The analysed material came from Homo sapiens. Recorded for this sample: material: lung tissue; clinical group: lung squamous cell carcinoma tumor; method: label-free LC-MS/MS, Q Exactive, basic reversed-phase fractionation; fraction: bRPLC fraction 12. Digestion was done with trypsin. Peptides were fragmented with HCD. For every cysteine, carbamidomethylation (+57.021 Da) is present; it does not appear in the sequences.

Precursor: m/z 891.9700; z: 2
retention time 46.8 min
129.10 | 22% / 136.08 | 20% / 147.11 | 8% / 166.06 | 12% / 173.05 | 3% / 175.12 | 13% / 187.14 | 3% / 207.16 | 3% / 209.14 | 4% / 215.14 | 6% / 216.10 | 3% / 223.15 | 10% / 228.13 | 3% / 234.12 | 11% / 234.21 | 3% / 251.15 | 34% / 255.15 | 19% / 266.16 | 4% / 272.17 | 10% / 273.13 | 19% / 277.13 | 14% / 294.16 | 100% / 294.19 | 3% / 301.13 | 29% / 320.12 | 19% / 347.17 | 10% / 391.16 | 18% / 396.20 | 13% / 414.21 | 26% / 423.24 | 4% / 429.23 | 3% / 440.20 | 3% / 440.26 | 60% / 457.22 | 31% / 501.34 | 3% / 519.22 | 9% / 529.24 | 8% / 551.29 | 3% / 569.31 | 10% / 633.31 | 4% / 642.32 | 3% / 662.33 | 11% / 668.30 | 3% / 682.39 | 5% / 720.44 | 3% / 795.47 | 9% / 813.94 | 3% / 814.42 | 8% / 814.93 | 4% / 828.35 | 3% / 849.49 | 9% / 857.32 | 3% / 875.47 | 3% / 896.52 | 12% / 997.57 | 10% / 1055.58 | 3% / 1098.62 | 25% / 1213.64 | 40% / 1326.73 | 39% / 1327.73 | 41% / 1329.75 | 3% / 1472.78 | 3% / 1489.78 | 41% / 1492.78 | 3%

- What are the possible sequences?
  [+43.0058]-IHYLDTTTLIEPAPR [99%]

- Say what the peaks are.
  294.16 b2; 440.26 y4; 1327.73 y12 isotope; 1489.78 y13; 1213.64 y11; 1326.73 y12; 457.22 b3; 301.13 int HY; 414.21 int HYL; 1098.62 y10; 129.10 a1; 136.08 Imm-Y; 273.13 int HY-CO; 255.15 y2-NH3; 175.12 y1; 896.52 y8; 997.57 y9; 569.31 y5; 272.17 y2; 795.47 y7; 529.24 int HYLD; 215.14 int TL; 682.39 y6; 423.24 y4-NH3; 266.16 a2; 187.14 int TL-CO; 1472.78 y13-NH3; 429.23 a3; 813.94 y14²⁺

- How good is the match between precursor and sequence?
  Taking 891.9729 as the calculated m/z, the error equals -3.2 ppm.